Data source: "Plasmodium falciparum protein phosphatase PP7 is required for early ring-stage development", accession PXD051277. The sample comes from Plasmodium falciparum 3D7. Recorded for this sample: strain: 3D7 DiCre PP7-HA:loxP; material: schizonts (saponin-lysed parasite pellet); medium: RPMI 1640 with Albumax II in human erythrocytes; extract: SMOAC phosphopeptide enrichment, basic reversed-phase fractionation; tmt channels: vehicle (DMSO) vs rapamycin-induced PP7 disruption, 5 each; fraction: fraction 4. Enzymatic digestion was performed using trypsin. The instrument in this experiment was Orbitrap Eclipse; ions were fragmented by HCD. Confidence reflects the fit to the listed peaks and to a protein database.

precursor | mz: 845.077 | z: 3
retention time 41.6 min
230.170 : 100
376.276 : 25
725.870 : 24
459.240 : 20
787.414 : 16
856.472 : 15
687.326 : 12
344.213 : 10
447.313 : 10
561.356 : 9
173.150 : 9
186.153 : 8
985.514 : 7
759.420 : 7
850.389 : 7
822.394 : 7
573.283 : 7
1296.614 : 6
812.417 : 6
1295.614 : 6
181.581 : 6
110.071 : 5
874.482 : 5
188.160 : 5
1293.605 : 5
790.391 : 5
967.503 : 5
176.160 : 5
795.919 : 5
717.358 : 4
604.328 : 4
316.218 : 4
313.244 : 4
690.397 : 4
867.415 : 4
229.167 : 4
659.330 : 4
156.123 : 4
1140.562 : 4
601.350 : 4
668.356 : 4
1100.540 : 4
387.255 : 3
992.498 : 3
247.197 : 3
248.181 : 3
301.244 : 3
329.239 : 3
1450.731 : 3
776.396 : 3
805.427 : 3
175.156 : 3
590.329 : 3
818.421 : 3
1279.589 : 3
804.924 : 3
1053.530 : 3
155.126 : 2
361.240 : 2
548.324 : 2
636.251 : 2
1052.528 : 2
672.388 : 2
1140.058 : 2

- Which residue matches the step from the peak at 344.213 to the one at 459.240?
  The residue matching the gap of 115.027 is aspartate (D), residue mass 115.027.

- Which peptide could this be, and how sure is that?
  [TMT6plex]-NDNNYK[TMT6plex]QDEPS[Phospho]ENAK[TMT6plex]
Conf.: 99%
Runners-up: nothing close

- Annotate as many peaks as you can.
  [(376.276, "y1"), (447.313, "y2"), (561.356, "y3"), (690.397, "y4"), (344.213, "b1"), (459.240, "b2"), (573.283, "b3"), (687.326, "b4"), (850.389, "b5"), (604.328, "b6^2"), (668.356, "b7^2"), (1450.731, "b8"), (725.870, "b8^2"), (790.391, "b9^2"), (672.388, "y4-H2O"), (759.420, "y5-H3PO4"), (856.472, "y6-H3PO4"), (985.514, "y7-H3PO4"), (1100.540, "y8-H3PO4"), (717.358, "b8-NH3^2"), (316.218, "a1"), (659.330, "a4"), (822.394, "a5"), (812.417, "p-H3PO4^3"), (601.350, "K[TMT6plex]QD internal"), (230.170, "intact tag")]

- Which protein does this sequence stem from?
  MCL1 domain-containing protein, putative (PF3D7_1305000, Q8IER6), residues 601 to 615.

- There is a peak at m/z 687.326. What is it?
  m/z 687.326, ion b4, the first 4 residues (NDNN), charge 1+.

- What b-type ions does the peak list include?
  b1, b2, b3, b4, b5, b6, b7, b8 and b9.